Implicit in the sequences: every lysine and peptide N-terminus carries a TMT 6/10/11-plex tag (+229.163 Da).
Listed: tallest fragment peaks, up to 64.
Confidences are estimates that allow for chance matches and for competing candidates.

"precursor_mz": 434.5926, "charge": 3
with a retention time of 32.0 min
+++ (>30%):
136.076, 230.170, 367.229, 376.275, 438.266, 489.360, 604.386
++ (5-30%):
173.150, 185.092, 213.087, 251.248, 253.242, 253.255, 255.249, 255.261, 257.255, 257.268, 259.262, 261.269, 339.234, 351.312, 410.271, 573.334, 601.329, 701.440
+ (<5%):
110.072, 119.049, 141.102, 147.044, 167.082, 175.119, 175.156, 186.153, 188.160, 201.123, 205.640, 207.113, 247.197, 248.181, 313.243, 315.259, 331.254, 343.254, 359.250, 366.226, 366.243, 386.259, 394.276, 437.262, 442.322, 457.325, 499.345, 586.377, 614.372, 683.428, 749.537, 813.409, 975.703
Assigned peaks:
mz,ion
110.072,imm(H)
136.076,imm(Y)
185.092,internal-PD-CO
213.087,internal-PD
230.170,intact tag
339.234,a1
359.250,y1-NH3
367.229,b1
376.275,y1
410.271,a2
438.266,b2
489.360,y2
573.334,a3
586.377,y3-H2O
601.329,b3
604.386,y3
683.428,y4-H2O
701.440,y4
813.409,b5
Suggested sequence: HAYPDIK - almost certain
Matched intensity: 70%; Backbone bonds with an ion: 6 of 6; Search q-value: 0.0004; Source protein: Aspartate-semialdehyde dehydrogenase-like protein (KIW84_032772, A0A9D4XWN3); Location: 399-405; Observed mass: 1300.756 Da

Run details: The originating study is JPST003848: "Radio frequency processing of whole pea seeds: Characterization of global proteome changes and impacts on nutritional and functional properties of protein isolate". The sample was sourced from Lathyrus oleraceus subsp. oleraceus. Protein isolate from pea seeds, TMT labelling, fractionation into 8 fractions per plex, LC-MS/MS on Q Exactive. Sample details: material: seed protein isolate. The protease here was trypsin. Data were collected on Q Exactive.